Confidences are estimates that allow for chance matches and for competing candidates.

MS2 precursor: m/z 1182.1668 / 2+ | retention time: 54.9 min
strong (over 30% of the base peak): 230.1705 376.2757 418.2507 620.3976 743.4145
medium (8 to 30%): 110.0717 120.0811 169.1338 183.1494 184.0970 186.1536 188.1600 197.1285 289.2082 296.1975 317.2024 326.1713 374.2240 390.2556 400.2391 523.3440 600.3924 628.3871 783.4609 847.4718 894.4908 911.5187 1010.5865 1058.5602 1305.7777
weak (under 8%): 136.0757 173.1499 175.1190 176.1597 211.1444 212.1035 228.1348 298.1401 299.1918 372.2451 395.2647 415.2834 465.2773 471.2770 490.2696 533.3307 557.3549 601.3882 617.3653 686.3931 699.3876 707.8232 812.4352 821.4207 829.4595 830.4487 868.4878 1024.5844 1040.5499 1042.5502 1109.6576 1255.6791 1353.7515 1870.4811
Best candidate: [+229.1629]-STPLDSK[+100.0160]PVVVQYPFK[+229.1629]
Estimated confidence: probable, 90%
PTMs: a TMT 6/10/11-plex tag on the N-terminus, succinylation on K7 and a TMT 6/10/11-plex tag on K16 | Precursor mass error: +0.0 ppm | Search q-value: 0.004 | Organism: Mus musculus | Neutral mass: 2362.319 Da
Annotation: immonium F 120.08; immonium Y 136.08; internal PV-CO 169.13; internal PL-CO 183.15; internal PV 197.13; internal PL 211.14; internal VQ 228.13; tag ion 230.17; a1 289.21; internal PVV 296.20; b1 317.20; internal K[+100.0160]P 326.17; y1 376.28; a2 390.26; internal PVVV 395.26; b2-H2O 400.24; b2 418.25; internal VVQY 490.27; y2 523.34; a4 600.39; y3 620.40; b4 628.39; b5 743.41; y4 783.46; b6-H2O 812.44; b6 830.45; y5-NH3 894.49; y5 911.52; y6 1010.59; b7-H2O 1040.55; b7 1058.56; y7 1109.66; y9 1305.78; b10 1353.75

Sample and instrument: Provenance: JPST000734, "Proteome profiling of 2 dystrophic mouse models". The material is from Mus musculus. Conditions of this sample: strain: C57BL/6 background; material: tibialis anterior muscle; health: mixed: healthy and Duchenne muscular dystrophy models; time: 80 weeks of age; multiplexed genotypes: wild type, mdx, mdx52 (3 mice each); fraction: IEF fraction 44. The proteins were cleaved with trypsin. Precursors were fragmented using HCD; instrument: Q Exactive.